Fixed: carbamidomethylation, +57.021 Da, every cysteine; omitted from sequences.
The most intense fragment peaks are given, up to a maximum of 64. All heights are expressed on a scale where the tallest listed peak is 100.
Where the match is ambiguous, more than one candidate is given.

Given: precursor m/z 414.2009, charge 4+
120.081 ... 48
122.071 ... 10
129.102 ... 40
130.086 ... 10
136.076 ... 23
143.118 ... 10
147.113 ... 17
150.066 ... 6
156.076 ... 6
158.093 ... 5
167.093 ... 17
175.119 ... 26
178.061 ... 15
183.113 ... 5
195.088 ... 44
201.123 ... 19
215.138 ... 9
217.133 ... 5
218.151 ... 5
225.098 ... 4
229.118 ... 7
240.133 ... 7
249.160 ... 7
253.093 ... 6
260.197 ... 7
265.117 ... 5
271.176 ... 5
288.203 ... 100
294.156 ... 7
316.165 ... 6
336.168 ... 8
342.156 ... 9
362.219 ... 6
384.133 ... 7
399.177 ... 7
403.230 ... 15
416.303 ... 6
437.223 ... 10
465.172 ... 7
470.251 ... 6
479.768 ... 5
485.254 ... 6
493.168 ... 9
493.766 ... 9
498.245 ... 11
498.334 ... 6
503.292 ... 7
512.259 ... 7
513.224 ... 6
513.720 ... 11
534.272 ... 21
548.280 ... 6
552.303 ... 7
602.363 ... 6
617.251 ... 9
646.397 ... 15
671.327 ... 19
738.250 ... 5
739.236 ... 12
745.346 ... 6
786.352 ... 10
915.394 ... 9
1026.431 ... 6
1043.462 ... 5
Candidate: VGHFGLQEDHMDLR (prob. 99%)
Monoisotopic mass: 1652.7729 Da
Precursor error: +0.9 ppm
Source protein: Uncharacterized protein (JEQ12_013349, A0A6P7E126)
Location: 87-100
Precursor neutral mass: 1652.774 Da
Termini: one end was not made by the enzyme
Residues whose order the peaks leave open: V1-H3, F4-G5
Marked peaks:
m/z 175.119: y1 +R
m/z 288.203: y2 +L
m/z 403.230: y3 +D
m/z 534.272: y4 +M
m/z 671.327: y5 +H
m/z 336.168: y5²⁺
m/z 786.352: y6 +D
m/z 915.394: y7 +E
m/z 1043.462: y8 +Q
m/z 294.156: b3 +VGH
m/z 498.245: b5 +FG
m/z 158.093: y1-NH3
m/z 271.176: y2-NH3
m/z 1026.431: y8-NH3
m/z 513.224: y8-H2O²⁺
m/z 513.720: y8-NH3²⁺
m/z 129.102: a2
m/z 470.251: a5
m/z 167.093: internal GH-CO
m/z 195.088: internal GH
m/z 201.123: internal DL-CO
m/z 225.098: internal DH-CO
m/z 229.118: internal DL
m/z 253.093: internal DH
m/z 342.156: internal GHF
m/z 384.133: internal DHM
m/z 399.177: internal GHFG
m/z 120.081: immonium F

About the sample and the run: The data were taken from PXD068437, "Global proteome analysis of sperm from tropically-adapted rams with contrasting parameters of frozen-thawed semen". The sample under study is from Ovis aries. Sample details: strain: hair sheep. The protease here was trypsin. MS used: Q Exactive Plus.